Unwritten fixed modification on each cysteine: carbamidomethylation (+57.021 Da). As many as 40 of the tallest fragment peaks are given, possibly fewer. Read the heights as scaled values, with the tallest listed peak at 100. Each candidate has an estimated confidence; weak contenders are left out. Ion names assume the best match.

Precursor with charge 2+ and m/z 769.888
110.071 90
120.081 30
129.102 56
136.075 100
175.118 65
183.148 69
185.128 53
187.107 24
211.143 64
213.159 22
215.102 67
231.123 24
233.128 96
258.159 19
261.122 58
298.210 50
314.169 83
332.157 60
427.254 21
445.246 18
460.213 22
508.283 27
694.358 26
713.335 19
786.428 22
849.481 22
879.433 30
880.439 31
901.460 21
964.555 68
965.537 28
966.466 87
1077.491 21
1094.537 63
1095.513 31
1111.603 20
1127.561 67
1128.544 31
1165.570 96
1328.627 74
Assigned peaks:
| m/z | ion |
|---|---|
| 136.08 | immonium Y |
| 175.12 | y1 |
| 183.15 | a2 |
| 211.14 | b2 |
| 332.16 | int PYA |
| 445.25 | b4 |
| 460.21 | int PYAQ |
| 508.28 | y4 |
| 694.36 | y5 |
| 713.34 | y12++ |
| 879.43 | y7 |
| 880.44 | y7 iso1 |
| 966.47 | y8 |
| 1077.49 | y9-NH3 |
| 1094.54 | y9 |
| 1165.57 | y10 |
| 1328.63 | y11 |
Best match: LPYAQSGQWGYLR
Confidence: near certain, 99%
Alternative assignments: none found
Chemical formula: C72H103N19O19
Bonds covered: 9 of 12
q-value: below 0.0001
Protein's organism: Nitrospira moscoviensis
Neutral mass: 1537.761 Da
Residues whose order the peaks leave open: G7-Q8, G10-L12

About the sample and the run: The sample derives from Nitrospira moscoviensis. Recorded for this sample: run type: fraction series; strain: M-1; genome: NZ_CP011801.1; material: cells; medium: NOB mineral salts medium with nitrite; setting: membrane bioreactor, steady state; extract: soluble protein fraction, high pH reversed-phase fractionated; fraction: high pH fraction 6. Digestion: trypsin. Instrument: Q Exactive.